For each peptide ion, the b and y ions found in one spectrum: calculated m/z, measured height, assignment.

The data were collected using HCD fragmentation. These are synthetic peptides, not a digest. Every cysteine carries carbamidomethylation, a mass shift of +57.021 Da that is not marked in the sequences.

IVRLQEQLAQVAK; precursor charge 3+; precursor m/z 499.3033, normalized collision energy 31
147.113 [23%] y1; 159.113 [1%] y3++; 213.160 [17%] b2; 218.150 [33%] y2; 241.676 [1%] b4++;
258.661 [3%] y5++; 305.705 [12%] b5++; 315.203 [4%] y6++; 317.218 [27%] y3; 369.261 [16%] b3;
370.227 [30%] b6++; 434.256 [23%] b7++; 445.277 [21%] y4; 482.345 [10%] b4; 490.798 [5%] b8++;
516.314 [100%] y5; 526.317 [3%] b9++; 590.346 [1%] b10++; 610.404 [36%] b5; 629.398 [71%] y6;
642.375 [54%] y11++; 675.399 [8%] b12++; 691.909 [58%] y12++; 739.446 [39%] b6; 757.457 [15%] y7;
867.505 [32%] b7; 886.499 [8%] y8; 980.589 [3%] b8; 1051.626 [2%] b9; 1127.642 [1%] y10;
1179.684 [1%] b10

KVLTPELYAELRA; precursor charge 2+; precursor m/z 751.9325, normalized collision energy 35
228.171 [8%] b2; 246.156 [1%] y2; 341.255 [8%] b3; 359.240 [21%] y3; 442.302 [10%] b4;
488.283 [3%] y4; 531.285 [7%] y9++; 559.320 [7%] y5; 572.816 [1%] b10++; 581.809 [2%] y10++;
629.358 [2%] b11++; 722.383 [12%] y6; 781.482 [1%] b7; 835.467 [17%] y7; 944.545 [1%] b8;
964.510 [8%] y8; 1061.563 [100%] y9; 1144.625 [2%] b10; 1162.610 [26%] y10; 1275.694 [34%] y11;
1374.763 [8%] y12

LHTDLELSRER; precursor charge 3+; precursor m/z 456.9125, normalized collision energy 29
175.119 [8%] y1; 251.150 [30%] b2; 330.693 [7%] y5++; 352.198 [3%] b3; 451.756 [21%] y7++;
467.225 [2%] b4; 509.270 [10%] y8++; 547.295 [3%] y4; 559.794 [100%] y9++; 580.309 [3%] b5;
597.809 [2%] b10++; 628.323 [15%] y10++; 709.352 [2%] b6

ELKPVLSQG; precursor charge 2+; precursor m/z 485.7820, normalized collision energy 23
204.098 [97%] y2; 243.134 [18%] b2; 291.130 [100%] y3; 340.721 [7%] b6++; 364.719 [2%] y7++;
371.229 [7%] b3; 384.237 [17%] b7++; 404.214 [27%] y4; 421.261 [3%] y8++; 448.266 [18%] b8++;
503.282 [2%] y5; 567.350 [23%] b5; 600.335 [42%] y6; 680.434 [97%] b6; 728.430 [56%] y7;
767.466 [65%] b7; 841.514 [3%] y8

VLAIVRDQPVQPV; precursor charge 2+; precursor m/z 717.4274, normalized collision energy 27
118.086 [4%] y1; 213.160 [11%] b2; 215.139 [100%] y2; 284.197 [8%] b3; 343.198 [6%] y3;
397.281 [2%] b4; 442.266 [1%] y4; 448.272 [4%] b8++; 496.349 [1%] b5; 496.798 [5%] b9++;
539.319 [6%] y5; 546.332 [3%] b10++; 610.362 [3%] b11++; 652.450 [2%] b6; 658.888 [1%] b12++;
667.377 [1%] y6; 767.477 [2%] b7; 895.536 [20%] b8; 938.505 [2%] y8; 992.589 [1%] b9;
1037.574 [4%] y9; 1091.657 [22%] b10; 1150.658 [1%] y10; 1219.716 [64%] b11; 1221.695 [4%] y11

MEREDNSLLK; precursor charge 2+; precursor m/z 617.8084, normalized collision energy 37
147.113 [83%] y1; 260.197 [41%] y2; 261.090 [5%] b2; 373.281 [5%] y3; 388.156 [3%] b6++;
417.191 [9%] b3; 431.672 [14%] b7++; 546.234 [3%] b4; 574.356 [6%] y5; 661.261 [39%] b5;
775.304 [26%] b6; 862.336 [100%] b7; 975.420 [73%] b8; 1088.504 [21%] b9

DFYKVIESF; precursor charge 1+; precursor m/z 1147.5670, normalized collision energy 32
263.103 [36%] b2; 426.166 [33%] b3; 554.261 [23%] b4; 653.329 [100%] b5; 766.413 [22%] b6